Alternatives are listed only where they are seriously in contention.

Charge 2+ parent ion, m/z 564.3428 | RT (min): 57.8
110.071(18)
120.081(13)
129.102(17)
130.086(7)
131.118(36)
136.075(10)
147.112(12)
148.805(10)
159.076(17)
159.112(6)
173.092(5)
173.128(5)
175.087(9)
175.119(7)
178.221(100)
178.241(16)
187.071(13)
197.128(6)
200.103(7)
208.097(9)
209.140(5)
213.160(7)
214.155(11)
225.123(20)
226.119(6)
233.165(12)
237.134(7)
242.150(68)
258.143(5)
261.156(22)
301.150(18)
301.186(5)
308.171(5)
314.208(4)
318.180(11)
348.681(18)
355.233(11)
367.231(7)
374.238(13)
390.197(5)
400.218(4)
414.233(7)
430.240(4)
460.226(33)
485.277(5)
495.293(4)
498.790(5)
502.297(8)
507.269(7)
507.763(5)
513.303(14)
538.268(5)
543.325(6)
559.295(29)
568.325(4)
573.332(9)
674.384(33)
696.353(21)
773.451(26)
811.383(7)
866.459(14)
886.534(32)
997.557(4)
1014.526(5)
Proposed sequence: LQLVTAQINK
Chance of being right: 0.99
Formula: C50H90N14O15
Calculated monoisotopic mass: 1126.6710 Da
Precursor mass error: +0.0 ppm
Share of listed intensity explained: 39%
Cleavages seen: 8 of 9
Measured neutral mass: 1126.671 Da
Order taken from the database: L1-Q2
Peak labels:
- y1, 147.112
- y2, 261.156
- y3, 374.238
- y4, 502.297
- y5, 573.332
- y6, 674.384
- y7, 773.451
- y8, 886.534
- b2, 242.150
- b3, 355.233
- y1-H2O, 129.102
- y1-NH3, 130.086
- y4-NH3, 485.277
- y9-NH3, 997.557
- y9-H2O^2, 498.790
- b2-NH3, 225.123
- a2, 214.155
- int. TAQ, 301.150
- int. LVT, 314.208
- int. VTAQ, 400.218
- int. TAQI, 414.233

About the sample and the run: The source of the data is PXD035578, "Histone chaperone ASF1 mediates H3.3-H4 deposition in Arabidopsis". The biological material was derived from Arabidopsis thaliana. Sample details: strain: Col-0; method: IP-MS, 140 min gradient, Orbitrap. The peptides come from proteins digested with trypsin. Fragmentation by HCD.